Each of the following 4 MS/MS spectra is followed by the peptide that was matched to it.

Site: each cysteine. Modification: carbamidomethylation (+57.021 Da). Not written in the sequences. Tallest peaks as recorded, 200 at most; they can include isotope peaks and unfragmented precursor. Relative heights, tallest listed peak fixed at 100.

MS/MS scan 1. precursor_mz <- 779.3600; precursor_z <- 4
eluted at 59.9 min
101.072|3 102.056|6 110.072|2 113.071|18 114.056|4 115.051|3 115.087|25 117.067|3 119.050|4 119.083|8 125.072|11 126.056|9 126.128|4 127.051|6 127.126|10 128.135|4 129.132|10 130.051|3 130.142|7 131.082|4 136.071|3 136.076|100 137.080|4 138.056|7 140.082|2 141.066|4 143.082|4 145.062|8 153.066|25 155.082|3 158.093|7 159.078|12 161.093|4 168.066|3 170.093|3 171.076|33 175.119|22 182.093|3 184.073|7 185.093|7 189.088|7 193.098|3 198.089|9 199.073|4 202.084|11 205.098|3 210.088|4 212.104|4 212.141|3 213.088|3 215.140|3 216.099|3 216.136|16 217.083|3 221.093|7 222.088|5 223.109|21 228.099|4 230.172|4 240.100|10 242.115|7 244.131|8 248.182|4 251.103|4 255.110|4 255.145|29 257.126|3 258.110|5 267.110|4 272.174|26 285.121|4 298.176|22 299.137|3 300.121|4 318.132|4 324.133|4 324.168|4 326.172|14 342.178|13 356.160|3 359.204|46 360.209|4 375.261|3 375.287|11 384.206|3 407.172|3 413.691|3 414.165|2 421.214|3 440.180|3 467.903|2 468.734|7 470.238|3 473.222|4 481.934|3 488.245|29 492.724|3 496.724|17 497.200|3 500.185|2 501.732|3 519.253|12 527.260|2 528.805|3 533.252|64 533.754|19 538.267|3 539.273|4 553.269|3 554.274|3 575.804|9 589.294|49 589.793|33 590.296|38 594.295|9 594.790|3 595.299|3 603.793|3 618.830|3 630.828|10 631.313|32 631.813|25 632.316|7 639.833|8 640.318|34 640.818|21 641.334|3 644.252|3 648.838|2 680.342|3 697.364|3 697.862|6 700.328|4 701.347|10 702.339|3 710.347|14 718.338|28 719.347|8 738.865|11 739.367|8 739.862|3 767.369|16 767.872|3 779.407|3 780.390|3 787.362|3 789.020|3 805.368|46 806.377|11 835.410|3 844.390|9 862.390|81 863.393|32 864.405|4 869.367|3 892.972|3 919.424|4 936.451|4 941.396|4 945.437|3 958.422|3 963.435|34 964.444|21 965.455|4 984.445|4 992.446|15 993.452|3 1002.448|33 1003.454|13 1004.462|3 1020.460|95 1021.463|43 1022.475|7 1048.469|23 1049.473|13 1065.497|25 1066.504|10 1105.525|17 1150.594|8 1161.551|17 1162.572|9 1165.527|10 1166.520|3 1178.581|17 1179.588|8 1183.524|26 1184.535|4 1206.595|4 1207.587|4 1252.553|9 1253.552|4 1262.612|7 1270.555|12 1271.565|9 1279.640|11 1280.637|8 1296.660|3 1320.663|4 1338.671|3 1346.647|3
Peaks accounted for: 175.12 is y1 +R, 272.17 is y2 +P, 359.20 is y3 +S, 488.25 is y4 +E, 589.29 is y5 +T, 718.34 is y6 +E, 805.37 is y7 +S, 862.39 is y8 +G, 963.44 is y9 +T, 1020.46 is y10 +G, 1183.52 is y11 +Y, 1270.56 is y12 +S, 158.09 is y1-NH3, 255.15 is y2-NH3, 342.18 is y3-NH3, 470.24 is y4-H2O, 700.33 is y6-H2O, 787.36 is y7-H2O, 473.22 is y9-H2O^2, 1002.45 is y10-H2O, 501.73 is y10-H2O^2, 1252.55 is y12-H2O, 115.05 is int GG, 117.07 is int GS-CO, 127.05 is int GS-H2O, 131.08 is int GT-CO, 141.07 is int GT-H2O, 145.06 is int GS, 155.08 is int PG, 159.08 is int GT, 161.09 is int ST-CO, 171.08 is int ST-H2O, 184.07 is int GGS-H2O, 185.09 is int SP, 189.09 is int ST, 193.10 is int YG-CO, 198.09 is int GTG-H2O, 199.07 is int SE-H2O, 202.08 is int GGS, 212.10 is int PGG, 215.14 is int IT, 216.10 is int GTG, 217.08 is int SE, 221.09 is int YG, 223.11 is int SY-CO, 251.10 is int SY, 300.12 is int SET-H2O, 318.13 is int SET, 102.06 is imm. E, 136.08 is imm. Y, 137.08 is imm. Y+i, 360.21 is y3+i, 590.30 is y5+i, 719.35 is y6+i, 806.38 is y7+i, 863.39 is y8+i, 964.44 is y9+i, 965.46 is y9+2i, 1003.45 is y10-H2O+i, 1004.46 is y10-H2O+2i, 1021.46 is y10+i, 1022.48 is y10+2i, 1184.54 is y11+i, 1253.55 is y12-H2O+i, 1271.57 is y12+i
Sequence: (carb)-M(ox)ELERPGGNEITRGGSTSYGTGSETESPR
Match confidence: 0.90
Molecular formula: C124H200N40O52S | Calculated mass: 3113.3956 Da | Protein's organism: Homo sapiens

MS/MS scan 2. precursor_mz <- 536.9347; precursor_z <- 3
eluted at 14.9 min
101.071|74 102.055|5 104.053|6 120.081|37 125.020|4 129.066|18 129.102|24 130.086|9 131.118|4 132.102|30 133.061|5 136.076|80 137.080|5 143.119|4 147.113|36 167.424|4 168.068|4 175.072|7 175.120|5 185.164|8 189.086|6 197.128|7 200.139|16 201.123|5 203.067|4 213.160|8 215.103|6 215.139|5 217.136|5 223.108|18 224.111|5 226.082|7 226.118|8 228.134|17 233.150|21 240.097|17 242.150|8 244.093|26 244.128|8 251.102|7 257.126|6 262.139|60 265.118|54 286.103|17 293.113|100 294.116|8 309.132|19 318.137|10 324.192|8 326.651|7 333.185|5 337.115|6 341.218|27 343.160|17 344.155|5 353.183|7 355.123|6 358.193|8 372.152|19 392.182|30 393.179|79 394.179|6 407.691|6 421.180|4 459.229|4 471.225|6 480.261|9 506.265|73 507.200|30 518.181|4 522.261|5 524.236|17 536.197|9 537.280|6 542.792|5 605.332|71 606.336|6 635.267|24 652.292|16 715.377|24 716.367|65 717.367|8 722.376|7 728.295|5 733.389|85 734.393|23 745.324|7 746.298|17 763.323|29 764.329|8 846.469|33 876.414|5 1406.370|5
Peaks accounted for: 147.11 is y1 +K, 262.14 is y2 +D, 393.18 is y3 +M, 506.27 is y4 +L, 605.33 is y5 +V, 733.39 is y6 +Q, 846.47 is y7 +I, 293.11 is b2 +YE, 392.18 is b3 +V, 635.27 is b5 +DQ, 763.32 is b6 +Q, 876.41 is b7 +I, 129.10 is y1-H2O, 130.09 is y1-NH3, 244.13 is y2-H2O, 715.38 is y6-H2O, 716.37 is y6-NH3, 358.19 is y6-H2O^2, 542.79 is y9-H2O^2, 746.30 is b6-NH3, 265.12 is a2, 185.16 is int VL-CO, 200.14 is int QV-CO, 213.16 is int VL, 215.10 is int VD, 228.13 is int QV, 242.15 is int QI, 244.09 is int DQ, 257.13 is int QQ, 341.22 is int IQV, 343.16 is int VDQ, 372.15 is int DQQ, 459.23 is int VLMD, 101.07 is imm. Q, 102.06 is imm. E, 104.05 is imm. M, 136.08 is imm. Y, 137.08 is imm. Y+i, 294.12 is b2+i, 394.18 is y3+i, 606.34 is y5+i, 717.37 is y6-NH3+i, 734.39 is y6+i, 764.33 is b6+i
Sequence: YEVDQQIQVLMDK
Match confidence: 0.99
Molecular formula: C70H113N17O24S | Calculated mass: 1607.7865 Da | Protein's organism: Homo sapiens

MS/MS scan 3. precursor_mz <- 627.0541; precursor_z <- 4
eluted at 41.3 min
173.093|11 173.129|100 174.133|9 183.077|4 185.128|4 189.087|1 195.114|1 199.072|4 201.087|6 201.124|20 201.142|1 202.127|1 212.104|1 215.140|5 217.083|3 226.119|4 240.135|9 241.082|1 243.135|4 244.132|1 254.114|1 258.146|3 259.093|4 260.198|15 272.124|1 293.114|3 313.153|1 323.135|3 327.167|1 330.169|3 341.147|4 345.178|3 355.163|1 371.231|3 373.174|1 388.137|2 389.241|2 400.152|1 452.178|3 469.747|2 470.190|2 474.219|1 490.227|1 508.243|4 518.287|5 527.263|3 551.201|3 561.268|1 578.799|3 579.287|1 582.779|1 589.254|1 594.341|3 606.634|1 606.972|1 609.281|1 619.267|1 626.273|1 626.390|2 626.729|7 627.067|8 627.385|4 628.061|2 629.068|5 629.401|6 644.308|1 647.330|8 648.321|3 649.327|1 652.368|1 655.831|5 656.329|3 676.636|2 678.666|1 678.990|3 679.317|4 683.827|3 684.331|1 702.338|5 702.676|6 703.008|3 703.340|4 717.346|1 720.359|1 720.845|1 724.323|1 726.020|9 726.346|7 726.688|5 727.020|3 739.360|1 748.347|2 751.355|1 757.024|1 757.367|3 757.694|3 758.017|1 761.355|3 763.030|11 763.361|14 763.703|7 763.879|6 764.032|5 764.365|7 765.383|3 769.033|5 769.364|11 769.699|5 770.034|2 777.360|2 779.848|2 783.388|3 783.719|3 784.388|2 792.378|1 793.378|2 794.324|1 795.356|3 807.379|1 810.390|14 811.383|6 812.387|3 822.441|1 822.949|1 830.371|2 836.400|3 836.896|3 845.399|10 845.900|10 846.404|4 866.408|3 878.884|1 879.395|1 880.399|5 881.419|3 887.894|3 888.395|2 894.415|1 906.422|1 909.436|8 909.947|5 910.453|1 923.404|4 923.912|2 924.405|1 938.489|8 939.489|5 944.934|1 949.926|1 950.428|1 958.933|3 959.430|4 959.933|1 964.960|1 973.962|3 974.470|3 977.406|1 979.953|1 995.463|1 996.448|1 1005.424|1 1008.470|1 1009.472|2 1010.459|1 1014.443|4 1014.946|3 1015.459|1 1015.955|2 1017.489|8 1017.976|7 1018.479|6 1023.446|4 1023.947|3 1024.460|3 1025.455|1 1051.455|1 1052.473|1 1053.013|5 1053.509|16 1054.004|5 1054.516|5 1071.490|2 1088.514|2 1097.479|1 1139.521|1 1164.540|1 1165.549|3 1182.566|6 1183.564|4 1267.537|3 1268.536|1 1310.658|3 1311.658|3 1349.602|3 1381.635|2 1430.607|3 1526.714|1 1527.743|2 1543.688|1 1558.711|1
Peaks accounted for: 260.20 is y2 +IK, 389.24 is y3 +E, 518.29 is y4 +E, 647.33 is y5 +E, 810.39 is y6 +Y, 938.49 is y7 +K, 469.75 is y7^2, 1053.51 is y8 +D, 527.26 is y8^2, 1182.57 is y9 +E, 1310.66 is y10 +K, 655.83 is y10^2, 720.36 is y11^2 +E, 1526.71 is y12 +S, 763.88 is y12^2, 845.40 is y13^2 +Y, 909.44 is y14^2 +K, 606.63 is y14^3, 973.96 is y15^2 +E, 1017.49 is y16^2 +S, 678.67 is y16^3, 1053.01 is y17^2 +A, 702.34 is y17^3, 1088.51 is y18^2 +A, 726.02 is y18^3, 769.03 is y19^3 +E, 201.12 is b2 +SL, 330.17 is b3 +E, 371.23 is y3-H2O, 792.38 is y6-H2O, 793.38 is y6-NH3, 1164.54 is y9-H2O, 1165.55 is y9-NH3, 582.78 is y9-H2O^2, 836.40 is y13-H2O^2, 964.96 is y15-H2O^2, 1008.47 is y16-H2O^2, 173.13 is a2, 173.09 is int EA-CO, 183.08 is int EA-H2O, 189.09 is int SE-CO, 199.07 is int SE-H2O, 201.09 is int EA, 215.14 is int LE-CO, 217.08 is int SE, 240.14 is int EK-H2O, 241.08 is int EE-H2O, 243.14 is int LE, 244.13 is int DK, 254.11 is int EAA-H2O, 258.15 is int EK, 259.09 is int EE, 272.12 is int EAA, 293.11 is int YE, 327.17 is int SEK-H2O, 345.18 is int SEK, 355.16 is int KED-H2O, 373.17 is int KED, 388.14 is int EEE, 474.22 is int SEKE, 508.24 is int SEKY, 551.20 is int YEEE, 174.13 is a2+i, 202.13 is b2+i, 606.97 is y14^3+i, 656.33 is y10^2+i, 702.68 is y17^3+i, 703.01 is y17^3+2i, 703.34 is y17^3+3i, 769.36 is y19^3+i, 769.70 is y19^3+2i, 770.03 is y19^3+3i, 836.90 is y13-H2O^2+i, 845.90 is y13^2+i, 846.40 is y13^2+2i, 939.49 is y7+i, 974.47 is y15^2+i, 1054.52 is y8+i, 1183.56 is y9+i, 1311.66 is y10+i
Sequence: SLEAASEKYSEKEDKYEEEIK
Match confidence: 0.99
Molecular formula: C108H169N25O43 | Calculated mass: 2504.1806 Da | Protein's organism: Homo sapiens

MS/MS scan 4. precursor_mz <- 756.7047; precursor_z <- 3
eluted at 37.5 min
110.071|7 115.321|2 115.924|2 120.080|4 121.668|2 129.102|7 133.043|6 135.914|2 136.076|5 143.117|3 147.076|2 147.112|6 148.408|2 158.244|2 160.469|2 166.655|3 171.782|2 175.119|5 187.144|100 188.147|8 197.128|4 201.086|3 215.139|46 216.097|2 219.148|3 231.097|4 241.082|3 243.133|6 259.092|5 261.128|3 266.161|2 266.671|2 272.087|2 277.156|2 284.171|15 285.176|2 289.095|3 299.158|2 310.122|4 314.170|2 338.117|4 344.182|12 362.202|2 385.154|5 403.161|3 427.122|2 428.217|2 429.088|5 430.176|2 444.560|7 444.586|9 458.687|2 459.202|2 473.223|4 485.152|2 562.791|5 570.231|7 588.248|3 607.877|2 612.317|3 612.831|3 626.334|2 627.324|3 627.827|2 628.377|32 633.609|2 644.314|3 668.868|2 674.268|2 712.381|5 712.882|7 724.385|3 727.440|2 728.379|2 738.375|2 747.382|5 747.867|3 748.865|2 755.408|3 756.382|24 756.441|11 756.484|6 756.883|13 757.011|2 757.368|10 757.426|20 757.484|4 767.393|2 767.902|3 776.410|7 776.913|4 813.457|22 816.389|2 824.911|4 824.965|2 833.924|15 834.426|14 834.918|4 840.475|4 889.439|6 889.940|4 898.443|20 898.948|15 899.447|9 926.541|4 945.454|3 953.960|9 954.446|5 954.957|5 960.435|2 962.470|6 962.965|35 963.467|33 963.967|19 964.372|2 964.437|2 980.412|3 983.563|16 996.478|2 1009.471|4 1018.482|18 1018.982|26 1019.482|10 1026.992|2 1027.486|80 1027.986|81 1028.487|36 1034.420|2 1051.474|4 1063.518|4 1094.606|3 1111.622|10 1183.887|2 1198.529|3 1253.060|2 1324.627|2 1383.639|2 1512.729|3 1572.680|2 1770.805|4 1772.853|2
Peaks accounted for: 147.11 is y1 +K, 284.17 is y2 +H, 562.79 is y9^2, 612.32 is y10^2 +V, 668.87 is y11^2 +I, 712.38 is y12^2 +S, 776.41 is y13^2 +Q, 833.92 is y14^2 +D, 898.44 is y15^2 +E, 962.97 is y16^2 +E, 1027.49 is y17^2 +E, 215.14 is b2 +TL, 344.18 is b3 +E, 473.22 is b4 +E, 129.10 is y1-H2O, 266.16 is y2-H2O, 767.90 is y13-NH3^2, 824.91 is y14-H2O^2, 889.44 is y15-H2O^2, 953.96 is y16-H2O^2, 954.45 is y16-NH3^2, 1018.48 is y17-H2O^2, 1018.98 is y17-NH3^2, 197.13 is b2-H2O, 747.38 is b13-NH3^2, 187.14 is a2, 216.10 is int QS, 231.10 is int ET, 241.08 is int EE-H2O, 243.13 is int LE, 259.09 is int EE, 110.07 is imm. H, 188.15 is a2+i, 285.18 is y2+i, 712.88 is y12^2+i, 776.91 is y13^2+i, 834.43 is y14^2+i, 889.94 is y15-H2O^2+i, 898.95 is y15^2+i, 899.45 is y15^2+2i, 963.47 is y16^2+i, 963.97 is y16^2+2i, 1019.48 is y17-NH3^2+i, 1027.99 is y17^2+i, 1028.49 is y17^2+2i
Sequence: TLEEEDQSIVRPLETEN(deam)HK
Match confidence: 0.99
Molecular formula: C95H154N26O38 | Calculated mass: 2267.0917 Da | Protein's organism: Homo sapiens

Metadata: Origin (species): Homo sapiens. Digestion: trypsin. Tandem mass spectra were obtained by HCD.